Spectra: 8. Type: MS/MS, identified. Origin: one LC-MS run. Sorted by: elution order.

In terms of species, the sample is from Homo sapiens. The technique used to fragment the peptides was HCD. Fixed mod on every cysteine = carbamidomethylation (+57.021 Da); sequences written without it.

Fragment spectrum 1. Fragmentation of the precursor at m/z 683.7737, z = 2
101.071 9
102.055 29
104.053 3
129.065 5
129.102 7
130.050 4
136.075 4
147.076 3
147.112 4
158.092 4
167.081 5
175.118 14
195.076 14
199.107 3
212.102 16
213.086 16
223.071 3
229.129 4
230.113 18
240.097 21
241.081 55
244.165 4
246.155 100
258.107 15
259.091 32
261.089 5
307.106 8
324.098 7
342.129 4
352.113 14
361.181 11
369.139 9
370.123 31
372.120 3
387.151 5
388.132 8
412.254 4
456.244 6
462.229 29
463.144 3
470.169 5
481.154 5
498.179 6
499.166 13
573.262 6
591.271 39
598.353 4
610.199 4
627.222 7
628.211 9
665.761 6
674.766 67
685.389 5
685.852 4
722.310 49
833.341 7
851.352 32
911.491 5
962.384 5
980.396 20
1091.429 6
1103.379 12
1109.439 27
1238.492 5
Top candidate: QEEEEMETDAR 99%
Theoretical neutral mass: 1365.5354 Da
Intensity explained: 80%
Bond coverage: 9 of 10
Ions assigned:
m/z 101.07: a1
m/z 102.06: immonium E
m/z 104.05: immonium M
m/z 158.09: y1-NH3
m/z 175.12: y1
m/z 229.13: y2-NH3
m/z 230.11: a2
m/z 240.10: b2-H2O
m/z 241.08: b2-NH3
m/z 246.16: y2
m/z 258.11: b2
m/z 259.09: internal-EE
m/z 261.09: internal-EM
m/z 361.18: y3
m/z 369.14: b3-H2O
m/z 370.12: b3-NH3
m/z 387.15: b3
m/z 388.13: internal-EEE
m/z 462.23: y4
m/z 498.18: b4-H2O
m/z 499.17: b4-NH3
m/z 573.26: y5-H2O
m/z 591.27: y5
m/z 627.22: b5-H2O
m/z 628.21: b5-NH3
m/z 674.77: precursor-H2O 2+
m/z 722.31: y6
m/z 833.34: y7-H2O
m/z 851.35: y7
m/z 962.38: y8-H2O
m/z 980.40: y8
m/z 1091.43: y9-H2O
m/z 1103.38: b9-H2O
m/z 1109.44: y9

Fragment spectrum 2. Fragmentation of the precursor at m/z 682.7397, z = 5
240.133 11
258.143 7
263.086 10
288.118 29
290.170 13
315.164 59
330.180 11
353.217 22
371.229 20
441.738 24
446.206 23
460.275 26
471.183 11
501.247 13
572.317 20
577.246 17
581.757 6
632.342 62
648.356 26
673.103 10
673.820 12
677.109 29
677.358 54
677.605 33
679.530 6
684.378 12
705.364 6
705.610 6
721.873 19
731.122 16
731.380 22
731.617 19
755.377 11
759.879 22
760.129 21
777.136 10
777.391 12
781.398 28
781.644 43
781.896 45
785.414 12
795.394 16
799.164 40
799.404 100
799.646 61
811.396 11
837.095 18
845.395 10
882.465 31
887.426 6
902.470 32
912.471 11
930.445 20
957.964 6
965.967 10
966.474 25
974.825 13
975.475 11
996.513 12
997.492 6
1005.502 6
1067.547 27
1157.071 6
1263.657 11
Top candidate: SEASNSEPVNKEQDQRPLHPVANPHAEISTK 90%
Theoretical neutral mass: 3408.6658 Da
Intensity explained: 22%
Bond coverage: 9 of 30
Ions assigned:
m/z 288.12: b3
m/z 441.74: y8 2+
m/z 471.18: b5-H2O
m/z 632.34: y12 2+
m/z 648.36: y6
m/z 785.41: y7
m/z 837.10: y22 3+
m/z 882.47: y8
m/z 902.47: y24 3+
m/z 996.51: y9
m/z 1067.55: y10
m/z 1263.66: y12

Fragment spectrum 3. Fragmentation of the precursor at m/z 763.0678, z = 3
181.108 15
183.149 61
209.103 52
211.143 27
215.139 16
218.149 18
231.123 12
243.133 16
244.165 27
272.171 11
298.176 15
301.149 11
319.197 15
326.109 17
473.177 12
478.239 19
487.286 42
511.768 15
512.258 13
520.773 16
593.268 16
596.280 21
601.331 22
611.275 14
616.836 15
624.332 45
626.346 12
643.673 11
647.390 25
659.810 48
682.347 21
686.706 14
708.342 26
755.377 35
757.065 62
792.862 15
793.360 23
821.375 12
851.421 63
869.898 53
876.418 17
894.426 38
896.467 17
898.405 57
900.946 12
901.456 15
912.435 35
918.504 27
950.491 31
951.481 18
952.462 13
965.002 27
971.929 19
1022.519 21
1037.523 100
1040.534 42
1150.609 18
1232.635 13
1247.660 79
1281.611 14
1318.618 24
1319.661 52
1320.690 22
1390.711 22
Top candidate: ETKHDTSLKPISVSYNPATAK 99%
Theoretical neutral mass: 2286.1856 Da
Intensity explained: 54%
Bond coverage: 13 of 20
Ions assigned:
m/z 183.15: internal-PI-CO
m/z 211.14: internal-PI
m/z 218.15: y2
m/z 298.18: internal-PIS
m/z 319.20: y3
m/z 478.24: b4-H2O
m/z 487.29: y5
m/z 511.77: b9-H2O 2+
m/z 512.26: b9-NH3 2+
m/z 520.77: b9 2+
m/z 593.27: b5-H2O
m/z 601.33: y6
m/z 611.28: b5
m/z 616.84: b11-H2O 2+
m/z 624.33: y12 2+
m/z 643.67: y18 3+
m/z 757.07: precursor-H2O 3+
m/z 851.42: y8
m/z 894.43: b8-H2O
m/z 896.47: y17 2+
m/z 900.95: b16 2+
m/z 912.44: b8
m/z 950.49: y9
m/z 965.00: y18 2+
m/z 1022.52: b9-H2O
m/z 1037.52: y10
m/z 1040.53: b9
m/z 1150.61: y11
m/z 1247.66: y12
m/z 1320.69: b12-NH3

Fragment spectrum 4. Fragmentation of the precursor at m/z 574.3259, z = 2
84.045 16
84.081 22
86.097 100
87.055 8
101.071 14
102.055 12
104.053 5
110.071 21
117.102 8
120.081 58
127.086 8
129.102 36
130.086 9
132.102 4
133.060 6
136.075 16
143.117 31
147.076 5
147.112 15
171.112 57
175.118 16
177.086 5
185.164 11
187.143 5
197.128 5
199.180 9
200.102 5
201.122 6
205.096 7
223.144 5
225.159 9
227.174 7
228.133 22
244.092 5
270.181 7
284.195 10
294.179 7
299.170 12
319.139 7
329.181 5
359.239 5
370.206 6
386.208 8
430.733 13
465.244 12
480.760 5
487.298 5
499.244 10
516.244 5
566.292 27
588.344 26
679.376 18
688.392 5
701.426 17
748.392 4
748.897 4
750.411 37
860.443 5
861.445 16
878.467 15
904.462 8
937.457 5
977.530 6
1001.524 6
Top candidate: VAVQAITGNFK 99%
Theoretical neutral mass: 1146.6397 Da
Intensity explained: 67%
Bond coverage: 8 of 10
Ions assigned:
m/z 84.05: immonium Q-NH3
m/z 84.08: immonium K-NH3
m/z 86.10: immonium L/I
m/z 87.06: immonium N
m/z 101.07: immonium Q
m/z 120.08: immonium F
m/z 129.10: y1-H2O
m/z 130.09: y1-NH3
m/z 143.12: a2
m/z 147.11: y1
m/z 171.11: b2
m/z 200.10: internal-QA
m/z 228.13: internal-VQ
m/z 270.18: b3
m/z 294.18: y2
m/z 299.17: internal-AVQ
m/z 319.14: internal-GNF
m/z 370.21: internal-AVQA
m/z 430.73: y8-H2O 2+
m/z 465.24: y4
m/z 480.76: y9-NH3 2+
m/z 566.29: y5
m/z 679.38: y6
m/z 750.41: y7
m/z 861.45: y8-NH3
m/z 878.47: y8
m/z 977.53: y9
m/z 1001.52: b10

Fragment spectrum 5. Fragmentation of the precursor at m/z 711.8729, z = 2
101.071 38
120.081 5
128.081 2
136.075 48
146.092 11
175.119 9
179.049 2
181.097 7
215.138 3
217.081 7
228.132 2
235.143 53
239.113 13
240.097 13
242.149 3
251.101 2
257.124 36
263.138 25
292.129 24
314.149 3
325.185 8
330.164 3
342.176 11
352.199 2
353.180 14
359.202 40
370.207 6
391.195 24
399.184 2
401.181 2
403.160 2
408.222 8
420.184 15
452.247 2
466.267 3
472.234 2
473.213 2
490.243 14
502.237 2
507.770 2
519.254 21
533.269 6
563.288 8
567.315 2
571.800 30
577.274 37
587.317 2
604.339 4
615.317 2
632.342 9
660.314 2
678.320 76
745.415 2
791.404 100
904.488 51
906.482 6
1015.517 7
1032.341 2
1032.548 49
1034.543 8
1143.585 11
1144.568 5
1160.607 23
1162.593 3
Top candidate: VYQQILTSMPSR 99%
Theoretical neutral mass: 1421.7337 Da
Intensity explained: 85%
Bond coverage: 9 of 11
Ions assigned:
m/z 101.07: immonium Q
m/z 136.08: immonium Y
m/z 175.12: y1
m/z 215.14: internal-LT
m/z 235.14: a2
m/z 242.15: internal-QI
m/z 257.12: internal-QQ
m/z 263.14: b2
m/z 292.13: internal-YQ
m/z 342.18: y3-NH3
m/z 359.20: y3
m/z 370.21: internal-QQI
m/z 391.20: b3
m/z 403.16: internal-SMPS
m/z 420.18: internal-YQQ
m/z 472.23: y4-H2O
m/z 473.21: y4-NH3
m/z 490.24: y4
m/z 507.77: y9-H2O 2+
m/z 519.25: b4
m/z 533.27: internal-YQQI
m/z 571.80: y10-H2O 2+
m/z 577.27: y5
m/z 604.34: a5
m/z 615.32: b5-NH3
m/z 632.34: b5
m/z 660.31: y6-H2O
m/z 678.32: y6
m/z 745.42: b6
m/z 791.40: y7
m/z 904.49: y8
m/z 1015.52: y9-NH3
m/z 1032.55: y9
m/z 1143.59: b10-H2O
m/z 1144.57: b10-NH3
m/z 1160.61: y10

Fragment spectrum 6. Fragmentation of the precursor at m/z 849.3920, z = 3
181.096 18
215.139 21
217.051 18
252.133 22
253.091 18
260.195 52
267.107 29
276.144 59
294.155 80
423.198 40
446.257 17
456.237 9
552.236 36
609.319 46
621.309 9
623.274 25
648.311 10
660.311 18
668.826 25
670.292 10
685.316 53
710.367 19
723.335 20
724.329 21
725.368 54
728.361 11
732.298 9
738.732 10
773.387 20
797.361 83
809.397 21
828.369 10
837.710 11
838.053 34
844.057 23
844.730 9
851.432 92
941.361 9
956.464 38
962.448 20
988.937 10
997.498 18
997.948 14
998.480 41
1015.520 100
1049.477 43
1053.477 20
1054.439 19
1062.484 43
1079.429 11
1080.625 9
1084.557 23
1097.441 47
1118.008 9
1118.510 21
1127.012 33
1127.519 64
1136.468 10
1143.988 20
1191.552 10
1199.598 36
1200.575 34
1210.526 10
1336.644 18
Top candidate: GVHEEATEEDIHDKFAEYGEIK 99%
Theoretical neutral mass: 2545.1609 Da
Intensity explained: 59%
Bond coverage: 15 of 21
Ions assigned:
m/z 253.09: internal-HD
m/z 260.20: y2
m/z 267.11: internal-HE
m/z 276.14: b3-H2O
m/z 294.16: b3
m/z 423.20: b4
m/z 446.26: y4
m/z 552.24: b5
m/z 609.32: y5
m/z 623.27: b6
m/z 660.31: y11-NH3 2+
m/z 668.83: y11 2+
m/z 724.33: b7
m/z 725.37: y12 2+
m/z 797.36: y20 3+
m/z 809.40: y7
m/z 956.46: y8
m/z 962.45: y16 2+
m/z 997.95: y17 2+
m/z 1053.48: y18-H2O 2+
m/z 1062.48: y18 2+
m/z 1079.43: b10-H2O
m/z 1084.56: y9
m/z 1097.44: b10
m/z 1118.01: y19-H2O 2+
m/z 1118.51: y19-NH3 2+
m/z 1127.01: y19 2+
m/z 1127.52: y19 2+ isotope
m/z 1143.99: b20 2+
m/z 1199.60: y10
m/z 1210.53: b11
m/z 1336.64: y11

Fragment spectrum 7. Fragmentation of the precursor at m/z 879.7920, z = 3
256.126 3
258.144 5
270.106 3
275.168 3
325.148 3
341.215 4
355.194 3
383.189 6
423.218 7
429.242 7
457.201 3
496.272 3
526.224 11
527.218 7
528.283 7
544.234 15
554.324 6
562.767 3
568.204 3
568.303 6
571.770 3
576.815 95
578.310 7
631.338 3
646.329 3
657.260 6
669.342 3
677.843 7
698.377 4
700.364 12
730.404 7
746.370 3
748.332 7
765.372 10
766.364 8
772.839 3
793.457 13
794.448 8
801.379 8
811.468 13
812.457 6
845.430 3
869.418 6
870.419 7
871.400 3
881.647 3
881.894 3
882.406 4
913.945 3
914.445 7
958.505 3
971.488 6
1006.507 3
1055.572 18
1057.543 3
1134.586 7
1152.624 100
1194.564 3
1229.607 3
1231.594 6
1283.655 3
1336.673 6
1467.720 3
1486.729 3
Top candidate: LVQGGVGSLPGTSNSMPPLDVENIQK 90%
Theoretical neutral mass: 2636.3480 Da
Intensity explained: 62%
Bond coverage: 12 of 25
Ions assigned:
m/z 256.13: internal-PGT
m/z 258.14: y2-NH3
m/z 275.17: y2
m/z 341.22: b3
m/z 355.19: internal-GSLP
m/z 423.22: y7 2+
m/z 457.20: internal-PGTSN
m/z 528.28: y9 2+
m/z 544.23: internal-PGTSNS
m/z 554.32: b6
m/z 568.30: y10-NH3 2+
m/z 576.82: y10 2+
m/z 631.34: y5
m/z 698.38: b8
m/z 730.40: y6
m/z 793.46: b9-H2O
m/z 811.47: b9
m/z 845.43: y7
m/z 913.95: y17 2+
m/z 958.51: y8
m/z 1055.57: y9
m/z 1152.62: y10
m/z 1283.66: y11
m/z 1336.67: b15-H2O
m/z 1467.72: b16-H2O

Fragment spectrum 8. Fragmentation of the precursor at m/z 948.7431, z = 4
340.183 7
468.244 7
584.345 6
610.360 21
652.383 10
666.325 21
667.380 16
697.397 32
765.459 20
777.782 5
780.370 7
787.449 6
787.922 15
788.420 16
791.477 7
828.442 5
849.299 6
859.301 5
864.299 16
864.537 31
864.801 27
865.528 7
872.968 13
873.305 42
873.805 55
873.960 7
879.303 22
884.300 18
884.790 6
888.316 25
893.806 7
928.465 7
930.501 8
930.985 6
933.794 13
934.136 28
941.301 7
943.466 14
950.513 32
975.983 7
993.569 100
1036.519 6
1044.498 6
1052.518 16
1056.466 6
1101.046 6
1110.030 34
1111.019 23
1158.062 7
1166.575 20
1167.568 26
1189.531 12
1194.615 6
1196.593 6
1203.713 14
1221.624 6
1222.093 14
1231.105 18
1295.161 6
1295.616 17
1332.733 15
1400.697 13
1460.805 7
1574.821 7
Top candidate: TTPRPVIVEPLEQLDDEDGLPEKLAQKNPMYQK 90%
Theoretical neutral mass: 3790.9451 Da
Intensity explained: 45%
Bond coverage: 15 of 32
Ions assigned:
m/z 340.18: internal-EPL
m/z 468.24: internal-PLEQ
m/z 652.38: b6
m/z 666.33: y5
m/z 765.46: b7
m/z 780.37: y6
m/z 787.45: b14 2+
m/z 787.92: y13 2+
m/z 788.42: y13 2+ isotope
m/z 864.54: b8
m/z 872.97: y15 2+
m/z 930.50: y16 2+
m/z 933.79: y24 3+
m/z 934.14: y24 3+ isotope
m/z 993.57: b9
m/z 1036.52: y8
m/z 1044.50: b19-NH3 2+
m/z 1052.52: y18 2+
m/z 1101.05: b20-NH3 2+
m/z 1110.03: y19 2+
m/z 1158.06: y20-NH3 2+
m/z 1166.58: y20 2+
m/z 1203.71: b11
m/z 1222.09: y21-NH3 2+
m/z 1332.73: b12
m/z 1460.81: b13
m/z 1574.82: y13